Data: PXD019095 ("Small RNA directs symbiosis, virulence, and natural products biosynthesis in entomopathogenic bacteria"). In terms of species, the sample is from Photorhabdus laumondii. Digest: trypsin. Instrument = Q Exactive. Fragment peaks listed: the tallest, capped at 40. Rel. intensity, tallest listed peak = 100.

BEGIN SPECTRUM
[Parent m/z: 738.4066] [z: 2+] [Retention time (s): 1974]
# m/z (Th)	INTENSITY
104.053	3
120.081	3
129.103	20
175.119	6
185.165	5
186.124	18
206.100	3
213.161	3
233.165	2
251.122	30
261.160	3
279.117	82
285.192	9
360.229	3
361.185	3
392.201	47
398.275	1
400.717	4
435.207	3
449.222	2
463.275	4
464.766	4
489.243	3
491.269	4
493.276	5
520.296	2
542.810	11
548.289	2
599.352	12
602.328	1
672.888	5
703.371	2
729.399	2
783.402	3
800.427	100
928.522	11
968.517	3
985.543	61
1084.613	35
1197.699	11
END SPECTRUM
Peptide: MFIVGKPTIQGER
Reliability: 0.99
Close rivals: none found
Molecular formula: C66H110N18O18S
Protein match: Methionine aminopeptidase (map, A0A6L9JJZ3)
Residues: 112-124
Protein's organism: Photorhabdus laumondii
Peaks accounted for: y7 (800.427) | b2 (279.117) | y9 (985.543) | b3 (392.201) | y10 (1084.613) | a2 (251.122) | internal GK (186.124) | y11++ (599.352) | y8 (928.522) | y11 (1197.699) | y10++ (542.810) | internal VGK (285.192) | y1 (175.119) | y12++ (672.888) | y9++ (493.276) | internal IV-CO (185.165) | b4 (491.269) | y8++ (464.766) | a4 (463.275) | y7++ (400.717) | internal FI (261.160) | y7-NH3 (783.402) | internal IV (213.161) | y4 (489.243) | immonium M (104.053) | internal FIV (360.229) | y9-NH3 (968.517) | immonium F (120.081) | y3 (361.185) | y6 (703.371) | internal FI-CO (233.165) | b5 (548.289) | a5 (520.296) | precursor-H2O++ (729.399) | internal IVGK (398.275) | y5 (602.328)